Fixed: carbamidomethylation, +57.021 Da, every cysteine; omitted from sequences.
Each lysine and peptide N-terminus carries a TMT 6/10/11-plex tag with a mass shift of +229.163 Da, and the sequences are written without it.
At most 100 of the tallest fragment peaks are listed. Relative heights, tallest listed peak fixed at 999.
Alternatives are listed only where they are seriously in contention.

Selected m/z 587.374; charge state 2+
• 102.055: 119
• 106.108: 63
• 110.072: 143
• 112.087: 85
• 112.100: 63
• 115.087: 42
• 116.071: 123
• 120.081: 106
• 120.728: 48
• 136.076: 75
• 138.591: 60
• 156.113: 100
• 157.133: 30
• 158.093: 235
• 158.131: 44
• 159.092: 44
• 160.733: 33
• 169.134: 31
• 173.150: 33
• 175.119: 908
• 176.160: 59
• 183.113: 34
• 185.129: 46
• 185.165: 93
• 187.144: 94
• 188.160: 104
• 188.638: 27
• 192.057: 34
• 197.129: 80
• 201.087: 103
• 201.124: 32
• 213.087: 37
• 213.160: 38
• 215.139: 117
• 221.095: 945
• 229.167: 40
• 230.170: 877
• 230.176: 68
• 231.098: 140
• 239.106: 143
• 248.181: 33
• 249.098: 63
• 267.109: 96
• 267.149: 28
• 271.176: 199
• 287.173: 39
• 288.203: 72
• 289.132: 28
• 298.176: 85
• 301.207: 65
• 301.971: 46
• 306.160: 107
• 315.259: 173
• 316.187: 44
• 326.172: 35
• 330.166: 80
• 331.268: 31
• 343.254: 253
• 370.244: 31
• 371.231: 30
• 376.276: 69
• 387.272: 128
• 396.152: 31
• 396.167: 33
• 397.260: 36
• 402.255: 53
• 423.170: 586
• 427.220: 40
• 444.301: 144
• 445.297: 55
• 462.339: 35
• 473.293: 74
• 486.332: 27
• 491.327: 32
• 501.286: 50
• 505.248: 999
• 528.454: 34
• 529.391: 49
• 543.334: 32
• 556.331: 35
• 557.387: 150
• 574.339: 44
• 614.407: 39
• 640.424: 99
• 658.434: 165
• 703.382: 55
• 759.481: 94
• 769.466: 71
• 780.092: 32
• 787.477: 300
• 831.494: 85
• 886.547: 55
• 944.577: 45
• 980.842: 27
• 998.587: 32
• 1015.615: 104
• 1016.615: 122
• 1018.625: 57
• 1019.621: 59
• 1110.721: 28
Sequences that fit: {"LTLTEVLR": "99%"}
Elemental formula: C50[13C]4H97N12[15N]O15; Theoretical neutral mass: 1172.7332 Da; Share of listed intensity explained: 40%; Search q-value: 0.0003; Protein match: EG:152A3.5 protein (Fbgn0003116;pn protein) (pn, O18399); Residues: 245-252; Protein's organism: Drosophila melanogaster; Measured neutral mass: 1172.733 Da; Order not shown by the fragments: none
Peak identities: 102.055 immonium E, 112.087 immonium R-NH3, 158.093 y(1)-NH3, 175.119 y(1), 230.170 tag ion, 271.176 y(2)-NH3, 288.203 y(2), 298.176 internal TLT-H2O, 315.259 a(1), 316.187 internal TLT, 330.166 internal TEV, 343.254 b(1), 370.244 y(3)-NH3, 387.272 y(3), 444.301 b(2), 529.391 a(3), 557.387 b(3), 640.424 b(4)-H2O, 658.434 b(4), 759.481 a(5), 769.466 b(5)-H2O, 787.477 b(5), 831.494 y(7), 886.547 b(6)

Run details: Species of origin: Drosophila melanogaster. Recorded for this sample: material: whole embryos; time: 3-5 h after egg laying (post-MZT); extract: iPOND streptavidin pull-down of EdU-labelled nascent chromatin; multiplexed conditions: EdU pulse and thymidine chase replicates. Digestion of the proteins employed trypsin. Which fragmentation method? HCD.